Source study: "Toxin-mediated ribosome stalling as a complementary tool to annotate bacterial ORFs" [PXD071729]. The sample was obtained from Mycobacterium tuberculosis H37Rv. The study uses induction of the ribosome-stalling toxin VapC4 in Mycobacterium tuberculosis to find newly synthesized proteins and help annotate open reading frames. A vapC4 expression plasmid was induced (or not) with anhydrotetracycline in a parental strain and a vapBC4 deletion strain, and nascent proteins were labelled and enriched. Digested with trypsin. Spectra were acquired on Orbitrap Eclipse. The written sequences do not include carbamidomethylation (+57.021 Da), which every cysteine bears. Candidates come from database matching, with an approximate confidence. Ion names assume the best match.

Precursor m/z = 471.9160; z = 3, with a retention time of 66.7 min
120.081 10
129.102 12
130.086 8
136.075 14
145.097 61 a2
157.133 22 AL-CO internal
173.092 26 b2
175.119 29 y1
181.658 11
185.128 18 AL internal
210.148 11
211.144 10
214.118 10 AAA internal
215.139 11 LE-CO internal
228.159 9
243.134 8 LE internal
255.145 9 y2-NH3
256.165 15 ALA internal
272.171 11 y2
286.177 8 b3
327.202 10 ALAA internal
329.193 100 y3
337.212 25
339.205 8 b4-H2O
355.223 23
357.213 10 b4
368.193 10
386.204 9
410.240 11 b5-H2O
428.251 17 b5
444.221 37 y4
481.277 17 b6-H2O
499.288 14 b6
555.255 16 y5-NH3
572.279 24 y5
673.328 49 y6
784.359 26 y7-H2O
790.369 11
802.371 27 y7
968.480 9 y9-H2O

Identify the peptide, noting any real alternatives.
{"TALAAALETQDGPR": "99%"}

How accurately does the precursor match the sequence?
The theoretical value, m/z 471.9159, yields a relative error of +0.2 ppm.

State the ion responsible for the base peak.
The signal at m/z 329.193 corresponds to y3, namely the last 3 residues (GPR), charge 1+.